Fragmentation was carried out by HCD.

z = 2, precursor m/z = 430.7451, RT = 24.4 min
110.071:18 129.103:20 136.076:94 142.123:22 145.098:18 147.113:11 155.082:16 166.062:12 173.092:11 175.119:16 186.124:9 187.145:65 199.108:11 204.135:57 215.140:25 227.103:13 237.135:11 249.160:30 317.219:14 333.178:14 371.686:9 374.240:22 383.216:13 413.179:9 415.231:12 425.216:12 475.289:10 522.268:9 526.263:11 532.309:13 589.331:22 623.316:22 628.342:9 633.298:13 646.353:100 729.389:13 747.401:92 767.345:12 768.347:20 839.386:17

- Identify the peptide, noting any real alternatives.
  ITGGGTGLGK
Chance of being right: 0.99
Not ruled out: none

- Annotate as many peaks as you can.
  129.103: y1-H2O; 147.113: y1; 186.124: y2-H2O; 187.145: a2; 204.135: y2; 215.140: b2; 317.219: y3; 374.240: y4; 475.289: y5; 526.263: b7-H2O; 532.309: y6; 589.331: y7; 628.342: y8-H2O; 646.353: y8; 729.389: y9-H2O; 747.401: y9